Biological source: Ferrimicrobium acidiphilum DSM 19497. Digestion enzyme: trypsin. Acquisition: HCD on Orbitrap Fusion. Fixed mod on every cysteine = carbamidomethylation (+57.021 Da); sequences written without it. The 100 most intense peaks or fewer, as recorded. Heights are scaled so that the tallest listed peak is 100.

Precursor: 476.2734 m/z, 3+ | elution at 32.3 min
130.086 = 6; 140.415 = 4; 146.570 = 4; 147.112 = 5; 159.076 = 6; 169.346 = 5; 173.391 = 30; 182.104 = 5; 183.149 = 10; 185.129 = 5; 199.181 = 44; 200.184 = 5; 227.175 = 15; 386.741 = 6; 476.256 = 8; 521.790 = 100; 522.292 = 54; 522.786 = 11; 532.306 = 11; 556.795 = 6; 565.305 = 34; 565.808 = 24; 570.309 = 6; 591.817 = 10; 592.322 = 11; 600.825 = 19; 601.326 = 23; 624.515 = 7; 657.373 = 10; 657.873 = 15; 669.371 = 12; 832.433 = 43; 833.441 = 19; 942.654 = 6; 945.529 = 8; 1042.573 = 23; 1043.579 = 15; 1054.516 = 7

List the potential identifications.
ILASPIYHNLSAK, 99%

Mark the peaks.
mz,ion
147.112,y1
532.306,y5
669.371,y6
832.433,y7
945.529,y8
1042.573,y9
521.790,y9++
565.305,y10++
600.825,y11++
657.373,y12++
227.175,b2
130.086,y1-NH3
556.795,y10-NH3++
591.817,y11-H2O++
592.322,y11-NH3++
199.181,a2
159.076,internal AS
185.129,internal LA
200.184,a2 isotope
522.292,y9++ isotope
565.808,y10++ isotope
601.326,y11++ isotope
657.873,y12++ isotope
833.441,y7 isotope
1043.579,y9 isotope

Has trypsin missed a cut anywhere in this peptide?
None.

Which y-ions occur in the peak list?
y1, y5, y6, y7, y8, y9, y10, y11 and y12.

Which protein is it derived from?
Anion-transporting ATPase (FEAC_18510, A0A0D8FVU0), residues 110 to 122.